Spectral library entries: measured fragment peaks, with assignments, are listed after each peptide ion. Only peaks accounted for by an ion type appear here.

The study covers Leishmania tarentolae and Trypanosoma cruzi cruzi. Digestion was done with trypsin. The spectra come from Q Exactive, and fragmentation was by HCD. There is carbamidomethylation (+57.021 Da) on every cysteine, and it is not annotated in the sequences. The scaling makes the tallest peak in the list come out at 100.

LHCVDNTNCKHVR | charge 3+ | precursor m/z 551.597
133.044 = 22 imm(C(cam))
175.119 = 37 y1
223.157 = 35 a2
251.151 = 100 b2
274.188 = 19 y2
298.097 = 11 int. HC
411.246 = 23 y3
699.377 = 22 y5
1143.534 = 15 y9
Confidence in the match: 99%

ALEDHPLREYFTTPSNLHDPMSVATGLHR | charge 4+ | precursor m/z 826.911
229.101 = 3 int. PM
253.093 = 18 int. DH
281.125 = 2 int. PSN-H2O
299.134 = 7 int. PSN
312.177 = 3 y2
316.132 = 2 int. PMS
366.178 = 2 int. LHD
412.219 = 3 y8-NH3++
429.198 = 3 b4
482.285 = 6 y4
531.270 = 2 b9++
534.786 = 4 y10++
538.262 = 11 a5
549.282 = 2 int. PSNLH
566.257 = 15 b5
583.334 = 10 y5
612.803 = 2 b10++
613.305 = 2 b10++ iso1
654.370 = 17 y6
660.828 = 3 y12++
664.304 = 14 int. PSNLHD
686.337 = 3 b11++
736.867 = 3 b12++
746.357 = 3 b19+++
753.438 = 8 y7
778.380 = 2 b13-H2O++
778.882 = 3 b13-NH3++
787.391 = 2 b13++
787.890 = 3 b13++ iso1
840.468 = 17 y8
936.443 = 3 b16++
967.486 = 2 y18++
971.504 = 6 y9
992.991 = 2 b17++
993.492 = 3 b17++ iso1
1050.546 = 2 y10-H2O
1051.524 = 2 y10-NH3
1061.532 = 2 b9
1068.563 = 100 y10
1166.561 = 2 y11-NH3
1183.591 = 25 y11
1224.601 = 3 b10
1225.601 = 3 b10 iso1
1320.650 = 5 y12
1371.656 = 4 b11
1472.705 = 3 b12
1529.744 = 2 y14-H2O
1573.763 = 6 b13
Confidence in the match: 99%